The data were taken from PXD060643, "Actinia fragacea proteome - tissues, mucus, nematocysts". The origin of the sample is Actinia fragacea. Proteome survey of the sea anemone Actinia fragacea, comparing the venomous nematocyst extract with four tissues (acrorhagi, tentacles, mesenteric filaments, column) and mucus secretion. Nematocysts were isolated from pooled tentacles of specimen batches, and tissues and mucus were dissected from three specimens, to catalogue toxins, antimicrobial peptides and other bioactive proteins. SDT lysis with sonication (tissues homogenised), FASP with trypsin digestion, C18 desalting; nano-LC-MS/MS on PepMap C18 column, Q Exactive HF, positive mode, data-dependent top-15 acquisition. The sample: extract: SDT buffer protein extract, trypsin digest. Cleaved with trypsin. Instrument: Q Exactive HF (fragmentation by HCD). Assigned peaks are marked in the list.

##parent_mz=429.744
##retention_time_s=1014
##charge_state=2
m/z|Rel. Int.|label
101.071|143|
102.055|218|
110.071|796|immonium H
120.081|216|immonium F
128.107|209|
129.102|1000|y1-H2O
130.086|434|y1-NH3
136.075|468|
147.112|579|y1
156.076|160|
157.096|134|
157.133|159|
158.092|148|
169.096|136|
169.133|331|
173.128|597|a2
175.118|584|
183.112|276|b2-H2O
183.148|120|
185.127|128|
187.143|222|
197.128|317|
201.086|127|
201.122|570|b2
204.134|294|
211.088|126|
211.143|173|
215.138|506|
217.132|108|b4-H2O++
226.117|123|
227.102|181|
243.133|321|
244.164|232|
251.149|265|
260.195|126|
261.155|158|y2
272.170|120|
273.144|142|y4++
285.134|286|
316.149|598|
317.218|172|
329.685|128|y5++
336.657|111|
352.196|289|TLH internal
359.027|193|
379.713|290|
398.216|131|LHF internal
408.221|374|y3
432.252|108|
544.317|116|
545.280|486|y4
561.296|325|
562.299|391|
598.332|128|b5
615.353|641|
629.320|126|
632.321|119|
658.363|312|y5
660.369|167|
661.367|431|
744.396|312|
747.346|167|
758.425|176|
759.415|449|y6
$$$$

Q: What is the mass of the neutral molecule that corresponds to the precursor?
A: It is 857.473 Da, since (m/z − 1.00728) × 2 gives that value.

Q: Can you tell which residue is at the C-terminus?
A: Residue: lysine (K).

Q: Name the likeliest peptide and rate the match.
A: VTLHFNK
Assignment confidence: 0.99
Other possibilities: none close

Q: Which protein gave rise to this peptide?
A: Uncharacterized protein LOC116305851 isoform X1 (LOC116305851, A0A6P8IWC8, Actinia tenebrosa), residues 81 to 87.

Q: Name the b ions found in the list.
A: b2 and b5.